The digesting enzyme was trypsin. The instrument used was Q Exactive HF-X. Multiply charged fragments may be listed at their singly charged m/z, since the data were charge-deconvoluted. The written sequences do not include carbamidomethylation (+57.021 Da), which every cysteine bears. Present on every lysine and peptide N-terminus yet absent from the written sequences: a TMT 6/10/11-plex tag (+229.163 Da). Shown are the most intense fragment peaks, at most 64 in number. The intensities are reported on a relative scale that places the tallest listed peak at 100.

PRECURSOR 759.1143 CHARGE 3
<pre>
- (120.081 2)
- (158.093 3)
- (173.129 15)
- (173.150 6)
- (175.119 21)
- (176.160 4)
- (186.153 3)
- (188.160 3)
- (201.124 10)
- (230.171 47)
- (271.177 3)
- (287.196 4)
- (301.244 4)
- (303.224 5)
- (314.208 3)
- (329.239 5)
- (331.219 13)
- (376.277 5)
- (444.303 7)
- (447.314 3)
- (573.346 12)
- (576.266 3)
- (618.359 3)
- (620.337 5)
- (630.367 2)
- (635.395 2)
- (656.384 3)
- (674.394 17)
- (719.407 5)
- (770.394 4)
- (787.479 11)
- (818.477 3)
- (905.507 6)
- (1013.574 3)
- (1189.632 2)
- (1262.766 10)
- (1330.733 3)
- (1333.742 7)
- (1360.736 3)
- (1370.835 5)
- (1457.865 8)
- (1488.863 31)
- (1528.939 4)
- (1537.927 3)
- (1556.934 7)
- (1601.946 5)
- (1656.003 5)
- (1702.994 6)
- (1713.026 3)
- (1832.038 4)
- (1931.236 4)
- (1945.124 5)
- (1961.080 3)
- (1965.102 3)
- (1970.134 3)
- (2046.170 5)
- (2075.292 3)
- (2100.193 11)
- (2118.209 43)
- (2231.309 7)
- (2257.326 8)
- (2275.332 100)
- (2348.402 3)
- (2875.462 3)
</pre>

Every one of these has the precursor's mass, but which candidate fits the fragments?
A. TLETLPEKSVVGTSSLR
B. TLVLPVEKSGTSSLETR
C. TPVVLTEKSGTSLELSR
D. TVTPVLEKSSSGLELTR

Option A, TLETLPEKSVVGTSSLR.

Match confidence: 99%
Fragment matches: y1-17 (158.093), y1 (175.119), whole tag (230.171), y2-17 (271.177), a1 (303.224), b1 (331.219), b2 (444.303), b3 (573.346), y6 (620.337), b4-18 (656.384), b4 (674.394), y7 (719.407), b5 (787.479), y8 (818.477), y9 (905.507), b7 (1013.574), y10 (1262.766), b8 (1370.835), b9 (1457.865), y12 (1488.863), a10 (1528.939), b10 (1556.934), y13 (1601.946), b11 (1656.003), y14 (1702.994), b12 (1713.026), y15 (1832.038), y16 (1945.124), b15-18 (1970.134), precursor (2275.332)